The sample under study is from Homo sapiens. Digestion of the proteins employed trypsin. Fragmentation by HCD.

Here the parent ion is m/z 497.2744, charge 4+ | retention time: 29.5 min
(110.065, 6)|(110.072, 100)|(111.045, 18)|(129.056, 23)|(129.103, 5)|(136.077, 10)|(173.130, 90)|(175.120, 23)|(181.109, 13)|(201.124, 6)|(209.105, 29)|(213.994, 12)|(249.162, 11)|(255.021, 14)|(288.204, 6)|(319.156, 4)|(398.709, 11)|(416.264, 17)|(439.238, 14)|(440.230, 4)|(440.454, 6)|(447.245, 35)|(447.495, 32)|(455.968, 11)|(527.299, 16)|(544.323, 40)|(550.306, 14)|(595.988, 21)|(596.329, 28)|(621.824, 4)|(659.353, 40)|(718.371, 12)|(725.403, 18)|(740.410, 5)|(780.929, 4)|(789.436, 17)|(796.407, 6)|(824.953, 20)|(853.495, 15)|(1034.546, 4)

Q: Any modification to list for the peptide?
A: The answer is no.

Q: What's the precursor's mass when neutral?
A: 1985.068 Da, which is the difference m/z − 1.00728 multiplied by 4.

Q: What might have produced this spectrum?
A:
- TVHAQAERLALHDQQLR, probability 99%

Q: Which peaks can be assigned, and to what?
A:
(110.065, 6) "?"|(110.072, 100) "immonium H"|(111.045, 18) "?"|(129.056, 23) "?"|(129.103, 5) "?"|(136.077, 10) "?"|(173.130, 90) "a2"|(175.120, 23) "y1"|(181.109, 13) "internal HA-28"|(201.124, 6) "b2"|(209.105, 29) "internal HA"|(213.994, 12) "?"|(249.162, 11) "?"|(255.021, 14) "?"|(288.204, 6) "y2"|(319.156, 4) "?"|(398.709, 11) "y6^2"|(416.264, 17) "y3"|(439.238, 14) "?"|(440.230, 4) "?"|(440.454, 6) "?"|(447.245, 35) "y15^4"|(447.495, 32) "y15^4+i"|(455.968, 11) "?"|(527.299, 16) "y4-17"|(544.323, 40) "y4"|(550.306, 14) "y14^3"|(595.988, 21) "y15^3"|(596.329, 28) "?"|(621.824, 4) "?"|(659.353, 40) "y5"|(718.371, 12) "?"|(725.403, 18) "y12^2"|(740.410, 5) "?"|(780.929, 4) "y13-17^2"|(789.436, 17) "y13^2"|(796.407, 6) "y6"|(824.953, 20) "y14^2"|(853.495, 15) "?"|(1034.546, 4) "?"